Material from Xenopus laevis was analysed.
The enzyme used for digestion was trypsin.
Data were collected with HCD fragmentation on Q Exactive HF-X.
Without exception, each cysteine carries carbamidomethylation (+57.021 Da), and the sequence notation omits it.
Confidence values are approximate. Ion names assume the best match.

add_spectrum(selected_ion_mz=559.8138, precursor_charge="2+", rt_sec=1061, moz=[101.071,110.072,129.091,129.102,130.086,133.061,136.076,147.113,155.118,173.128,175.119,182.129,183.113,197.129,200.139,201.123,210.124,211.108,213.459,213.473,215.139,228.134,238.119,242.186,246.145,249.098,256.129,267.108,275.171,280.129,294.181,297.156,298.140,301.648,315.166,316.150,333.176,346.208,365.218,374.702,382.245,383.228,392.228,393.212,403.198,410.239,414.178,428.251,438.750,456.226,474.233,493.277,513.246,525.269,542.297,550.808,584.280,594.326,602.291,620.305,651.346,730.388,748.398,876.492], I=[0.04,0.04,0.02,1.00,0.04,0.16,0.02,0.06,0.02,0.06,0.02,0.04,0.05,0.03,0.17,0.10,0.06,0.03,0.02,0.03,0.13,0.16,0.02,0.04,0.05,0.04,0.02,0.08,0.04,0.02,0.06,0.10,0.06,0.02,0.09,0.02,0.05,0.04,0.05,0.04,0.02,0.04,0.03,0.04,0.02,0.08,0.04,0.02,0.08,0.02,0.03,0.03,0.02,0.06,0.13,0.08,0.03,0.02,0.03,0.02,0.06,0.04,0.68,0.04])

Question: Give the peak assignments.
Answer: 147.113 is y1; 275.171 is y3; 346.208 is y4; 493.277 is y5; 594.326 is y6; 651.346 is y7; 748.398 is y8; 374.702 is y8²⁺; 876.492 is y9; 438.750 is y9²⁺; 129.102 is y1-H2O; 130.086 is y1-NH3; 200.139 is y2-H2O; 201.123 is y2-NH3; 730.388 is y8-H2O; 215.139 is a2; 550.808 is parent-H2O²⁺; 238.119 is internal PGT-H2O; 256.129 is internal PGT; 403.198 is internal PGTF; 474.233 is internal PGTFA

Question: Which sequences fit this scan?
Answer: ELKPGTFAGAK
Conf.: very high
Competing matches: none found

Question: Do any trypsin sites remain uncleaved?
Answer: None present.

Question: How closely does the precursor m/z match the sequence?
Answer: The error is -0.1 ppm, given a calculated m/z of 559.8139.